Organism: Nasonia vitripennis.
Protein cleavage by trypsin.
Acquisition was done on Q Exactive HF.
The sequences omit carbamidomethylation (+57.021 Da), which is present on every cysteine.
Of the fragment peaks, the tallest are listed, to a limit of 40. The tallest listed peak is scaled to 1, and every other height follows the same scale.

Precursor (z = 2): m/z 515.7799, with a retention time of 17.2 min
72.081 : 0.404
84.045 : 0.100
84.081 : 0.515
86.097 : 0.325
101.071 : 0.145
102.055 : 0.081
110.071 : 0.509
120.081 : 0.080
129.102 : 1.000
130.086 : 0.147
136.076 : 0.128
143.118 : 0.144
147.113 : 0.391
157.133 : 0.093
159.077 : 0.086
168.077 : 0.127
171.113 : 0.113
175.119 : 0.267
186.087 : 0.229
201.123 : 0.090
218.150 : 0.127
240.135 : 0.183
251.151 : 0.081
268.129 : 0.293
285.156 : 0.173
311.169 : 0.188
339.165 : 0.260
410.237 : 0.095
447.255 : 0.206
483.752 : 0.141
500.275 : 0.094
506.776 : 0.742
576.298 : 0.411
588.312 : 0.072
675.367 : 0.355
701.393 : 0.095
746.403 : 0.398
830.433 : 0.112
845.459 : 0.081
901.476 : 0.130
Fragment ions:
y1 +K 147.11
y2 +A 218.15
y4 +TQ 447.26
y5 +E 576.30
y6 +V 675.37
y7 +A 746.40
b2 +QG 186.09
b3 +V 285.16
y1-H2O 129.10
y1-NH3 130.09
y2-NH3 201.12
b2-H2O 168.08
b3-NH3 268.13
b4-NH3 339.17
a1 101.07
precursor-H2O²⁺ 506.78
internal VA-CO 143.12
internal VA 171.11
immonium V 72.08
immonium E-H2O 84.05
immonium K-NH3 84.08
immonium E 102.06
Best candidate: QGVAVETQAK, probability 99%
Calculated monoisotopic mass: 1029.5455 Da; Intensity explained: 70%; Bond coverage: 7 of 9; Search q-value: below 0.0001; Species: Nasonia vitripennis